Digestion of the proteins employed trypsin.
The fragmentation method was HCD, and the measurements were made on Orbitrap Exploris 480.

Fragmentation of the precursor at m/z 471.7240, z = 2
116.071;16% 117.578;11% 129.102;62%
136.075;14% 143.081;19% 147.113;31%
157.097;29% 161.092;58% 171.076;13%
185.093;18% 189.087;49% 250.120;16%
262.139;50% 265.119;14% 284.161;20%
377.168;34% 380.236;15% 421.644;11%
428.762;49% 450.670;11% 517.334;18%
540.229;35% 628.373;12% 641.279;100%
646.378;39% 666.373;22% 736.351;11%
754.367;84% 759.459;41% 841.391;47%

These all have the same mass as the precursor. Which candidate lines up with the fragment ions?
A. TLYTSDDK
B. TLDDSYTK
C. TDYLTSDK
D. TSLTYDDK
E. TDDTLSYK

TSLTYDDK, choice D. Matched b and y fragment ions: 4 for A, 2 for B, 3 for C, 8 for D and 2 for E.

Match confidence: very strong
Fragment annotation: {"y1-H2O": 129.102, "immonium Y": 136.075, "y1": 147.113, "a2": 161.092, "b2-H2O": 171.076, "b2": 189.087, "y2": 262.139, "int(TY)": 265.119, "b3-H2O": 284.161, "y3": 377.168, "y4": 540.229, "y5": 641.279, "y6-H2O": 736.351, "y6": 754.367, "y7": 841.391}